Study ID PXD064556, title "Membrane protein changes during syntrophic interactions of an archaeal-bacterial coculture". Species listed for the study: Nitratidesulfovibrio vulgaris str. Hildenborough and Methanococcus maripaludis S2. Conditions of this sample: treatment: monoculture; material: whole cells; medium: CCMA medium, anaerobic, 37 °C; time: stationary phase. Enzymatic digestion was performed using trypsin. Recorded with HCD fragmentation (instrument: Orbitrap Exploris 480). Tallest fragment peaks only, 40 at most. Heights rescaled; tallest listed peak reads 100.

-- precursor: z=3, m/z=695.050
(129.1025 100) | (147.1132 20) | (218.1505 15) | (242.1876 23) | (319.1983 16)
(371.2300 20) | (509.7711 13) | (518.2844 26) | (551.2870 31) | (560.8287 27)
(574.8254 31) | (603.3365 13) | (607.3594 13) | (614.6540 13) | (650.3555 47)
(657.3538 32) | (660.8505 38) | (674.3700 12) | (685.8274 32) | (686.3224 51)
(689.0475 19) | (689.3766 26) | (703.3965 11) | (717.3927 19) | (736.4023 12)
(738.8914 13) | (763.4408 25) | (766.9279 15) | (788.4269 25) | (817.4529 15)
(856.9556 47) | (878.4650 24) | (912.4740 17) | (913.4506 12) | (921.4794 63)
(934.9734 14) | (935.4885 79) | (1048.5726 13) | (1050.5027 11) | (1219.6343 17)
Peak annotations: 147.1132 (y1 +K), 218.1505 (y2 +A), 319.1983 (y3 +T), 551.2870 (y5 +TM), 650.3555 (y6 +V), 763.4408 (y7 +I), 878.4650 (y8 +D), 935.4885 (y9 +G), 1048.5726 (y10 +L), 1219.6343 (y12 +GN), 674.3700 (y13²⁺ +K), 738.8914 (y14²⁺ +E), 788.4269 (y15²⁺ +V), 856.9556 (y16²⁺ +H), 921.4794 (y17²⁺ +E), 614.6540 (y17³⁺), 657.3538 (y18³⁺ +K), 242.1876 (b2 +LK), 371.2300 (b3 +E), 607.3594 (b5 +HV), 736.4023 (b6 +E), 518.2844 (b9²⁺ +KGN), 574.8254 (b10²⁺ +L), 603.3365 (b11²⁺ +G), 660.8505 (b12²⁺ +D), 717.3927 (b13²⁺ +I), 766.9279 (b14²⁺ +V), 817.4529 (b15²⁺ +T), 129.1025 (y1-H2O), 912.4740 (y17-H2O²⁺), 509.7711 (b9-NH3²⁺), 689.0475 (precursor-H2O³⁺), 689.3766 (precursor-NH3³⁺)
Suggested sequence: LKEHVEKGNLGDIVTMTAK (confidence 0.99)
Modified residues: none; Elemental formula: C90H155N25O29S; Calculated mass: 2082.1143 Da; Backbone bonds with an ion: 17 of 18; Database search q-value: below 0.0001; Protein match: UDP-N-acetylglucosamine 3-dehydrogenase (MMP0352, Q6M0B9); Position in protein: 133-151; Organism: Methanococcus maripaludis; Order not fixed by the main ion series: G8-N9